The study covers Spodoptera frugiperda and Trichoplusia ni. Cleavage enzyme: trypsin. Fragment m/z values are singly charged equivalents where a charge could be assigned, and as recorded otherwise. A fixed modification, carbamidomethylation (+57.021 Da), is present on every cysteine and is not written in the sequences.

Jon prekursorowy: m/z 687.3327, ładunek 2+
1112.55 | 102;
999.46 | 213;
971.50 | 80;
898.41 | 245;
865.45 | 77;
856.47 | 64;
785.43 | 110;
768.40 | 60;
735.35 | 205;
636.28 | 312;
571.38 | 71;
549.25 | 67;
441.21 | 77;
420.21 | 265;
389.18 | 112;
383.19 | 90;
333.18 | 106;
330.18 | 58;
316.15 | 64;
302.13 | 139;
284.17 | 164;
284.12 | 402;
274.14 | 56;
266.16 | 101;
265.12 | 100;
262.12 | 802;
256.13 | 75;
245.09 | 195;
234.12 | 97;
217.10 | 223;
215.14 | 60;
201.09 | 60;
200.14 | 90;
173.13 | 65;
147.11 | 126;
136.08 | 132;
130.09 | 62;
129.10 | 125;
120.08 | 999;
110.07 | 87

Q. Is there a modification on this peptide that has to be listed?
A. No, nothing to report.

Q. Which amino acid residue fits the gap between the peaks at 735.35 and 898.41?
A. The residue matching the gap of 163.06 is tyrosine (Y), residue mass 163.06.

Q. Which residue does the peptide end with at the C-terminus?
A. Lysine, K.

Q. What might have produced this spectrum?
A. FNLTYVSESGEK (99%)

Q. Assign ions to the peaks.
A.
mz,ion
120.08,Imm-F
129.10,y1-H2O
130.09,y1-NH3
136.08,Imm-Y
147.11,y1
215.14,LT internal
234.12,a2
245.09,b2-NH3
262.12,b2
316.15,y3-NH3
333.18,y3
420.21,y4
549.25,y5
636.28,y6
735.35,y7
898.41,y8
999.46,y9
1112.55,y10

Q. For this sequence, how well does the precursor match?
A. Theory gives m/z 687.3328; the error is then -0.2 ppm.

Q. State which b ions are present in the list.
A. b2.